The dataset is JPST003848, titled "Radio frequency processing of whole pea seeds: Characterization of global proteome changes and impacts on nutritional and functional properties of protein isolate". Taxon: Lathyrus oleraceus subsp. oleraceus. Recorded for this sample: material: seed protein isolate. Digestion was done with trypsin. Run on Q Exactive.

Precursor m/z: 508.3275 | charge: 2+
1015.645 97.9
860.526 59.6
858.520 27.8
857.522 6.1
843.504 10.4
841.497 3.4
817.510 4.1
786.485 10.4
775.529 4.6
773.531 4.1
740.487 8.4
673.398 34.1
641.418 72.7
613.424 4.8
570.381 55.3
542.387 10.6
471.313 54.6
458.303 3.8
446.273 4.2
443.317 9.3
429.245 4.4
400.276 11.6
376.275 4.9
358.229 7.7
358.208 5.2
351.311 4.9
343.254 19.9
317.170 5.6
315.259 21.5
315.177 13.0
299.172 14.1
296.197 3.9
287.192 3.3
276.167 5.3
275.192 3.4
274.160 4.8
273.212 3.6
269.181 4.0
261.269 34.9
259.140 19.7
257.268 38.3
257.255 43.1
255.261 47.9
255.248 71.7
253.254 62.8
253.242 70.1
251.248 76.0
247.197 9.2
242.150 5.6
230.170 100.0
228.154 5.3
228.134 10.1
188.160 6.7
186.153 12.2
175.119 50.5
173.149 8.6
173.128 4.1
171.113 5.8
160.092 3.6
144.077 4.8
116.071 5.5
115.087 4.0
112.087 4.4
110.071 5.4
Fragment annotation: 230.170 = cleaved tag | 1015.645 = precursor+ | 641.418 = b5+ | 570.381 = b4+ | 471.313 = b3+ | 175.119 = y1+ | 673.398 = y7+ | 315.259 = a1+ | 343.254 = b1+ | 259.140 = y2-NH3+ | 299.172 = int GAVA | 400.276 = b2+ | 542.387 = a4+ | 228.134 = int GAV | 443.317 = a3+ | 740.487 = b6+ | 242.150 = int AVA | 276.167 = y2+ | 358.208 = y3-NH3+ | 613.424 = a5+ | 112.087 = immonium R-NH3 | 429.245 = y4-NH3+ | 446.273 = y4+
Best hit: (+229.16)-IGAVAVTR
How sure: firm, 99%
PTMs: a TMT 6/10/11-plex tag on the N-terminus
Elemental formula: C42[13C]4H83N12[15N]O12
Monoisotopic mass: 1014.6389 Da
Bonds covered: 7 of 7
Source protein: Outer envelope pore protein 16 (KIW84_057846, A0A9D4X498)
Observed mass: 1014.640 Da
Order taken from the database: none